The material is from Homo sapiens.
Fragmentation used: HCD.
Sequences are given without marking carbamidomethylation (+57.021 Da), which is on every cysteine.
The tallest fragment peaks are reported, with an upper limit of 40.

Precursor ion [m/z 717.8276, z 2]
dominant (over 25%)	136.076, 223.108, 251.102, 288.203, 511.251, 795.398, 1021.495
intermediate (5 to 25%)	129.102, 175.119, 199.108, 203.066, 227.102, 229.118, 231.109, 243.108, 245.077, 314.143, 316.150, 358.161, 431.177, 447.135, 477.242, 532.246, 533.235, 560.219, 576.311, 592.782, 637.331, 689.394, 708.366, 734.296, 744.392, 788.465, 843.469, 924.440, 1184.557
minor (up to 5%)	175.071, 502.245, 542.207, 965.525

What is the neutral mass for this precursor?
The calculation (m/z − 1.00728) × 2 returns 1433.641 Da.

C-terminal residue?
Residue: arginine (R).

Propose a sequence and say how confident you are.
SYYPESASFDLR (very strong)

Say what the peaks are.
136.076 [imm Y], 175.119 [y1], 199.108 [internal PE-CO], 223.108 [a2], 227.102 [internal PE], 229.118 [internal DL], 251.102 [b2], 288.203 [y2], 502.245 [y9-H2O 2+], 511.251 [y9 2+], 592.782 [y10 2+], 637.331 [y5], 708.366 [y6], 795.398 [y7], 924.440 [y8], 1021.495 [y9], 1184.557 [y10]

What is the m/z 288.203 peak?
m/z 288.203 is identified as y2, representing the last 2 residues (LR), charge 1+.

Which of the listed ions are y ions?
y1, y2, y5, y6, y7, y8, y9 and y10.

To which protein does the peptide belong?
Protein ATP1B4 (ATP1B4, Q9UN42), residues 283 to 294.

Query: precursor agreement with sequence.
theoretical_mz=717.8304; error=-3.9 ppm.